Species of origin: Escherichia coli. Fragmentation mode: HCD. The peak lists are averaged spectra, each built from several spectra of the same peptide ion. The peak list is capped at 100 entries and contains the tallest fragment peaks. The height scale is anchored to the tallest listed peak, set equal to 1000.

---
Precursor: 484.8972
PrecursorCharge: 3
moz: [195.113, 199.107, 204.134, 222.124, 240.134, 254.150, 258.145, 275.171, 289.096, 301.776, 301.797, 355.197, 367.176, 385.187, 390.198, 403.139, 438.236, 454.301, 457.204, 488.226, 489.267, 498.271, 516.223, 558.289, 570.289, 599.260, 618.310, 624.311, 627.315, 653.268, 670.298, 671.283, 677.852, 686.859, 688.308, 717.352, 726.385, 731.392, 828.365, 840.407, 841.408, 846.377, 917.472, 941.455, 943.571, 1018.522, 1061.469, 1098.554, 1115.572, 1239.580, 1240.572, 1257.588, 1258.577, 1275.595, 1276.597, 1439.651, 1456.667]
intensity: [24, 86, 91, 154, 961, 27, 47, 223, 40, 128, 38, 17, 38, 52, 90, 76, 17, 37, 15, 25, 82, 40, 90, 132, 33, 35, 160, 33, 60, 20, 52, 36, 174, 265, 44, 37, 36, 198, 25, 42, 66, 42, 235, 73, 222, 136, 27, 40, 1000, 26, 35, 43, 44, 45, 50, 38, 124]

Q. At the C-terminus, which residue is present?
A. The residue is lysine (K).

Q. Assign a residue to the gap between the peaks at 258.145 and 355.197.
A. The interval measures 97.052 and matches proline (P), residue mass 97.053.

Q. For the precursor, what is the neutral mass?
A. 1451.670 Da, obtained as 3 × (m/z − 1.00728).

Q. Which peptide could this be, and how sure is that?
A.
1. EKPT(+79.97)WLEVDAGK (very strong)

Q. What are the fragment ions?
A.
* 204.134 = y(2)
* 275.171 = y(3)
* 390.198 = y(4)
* 489.267 = y(5)
* 618.310 = y(6)
* 731.392 = y(7)
* 917.472 = y(8)
* 258.145 = b(2)
* 355.197 = b(3)
* 240.134 = b(2)-H2O
* 438.236 = b(4)-H3PO4
* 624.311 = b(5)-H3PO4

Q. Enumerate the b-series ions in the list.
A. b2 and b3.

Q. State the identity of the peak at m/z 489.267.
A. The peak at m/z 489.267 comes from y(5), that is, the last 5 residues (VDAGK), charge 1+.

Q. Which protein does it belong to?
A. Small ribosomal subunit protein uS4 (rpsD, P0A7V8), residues 166 to 177.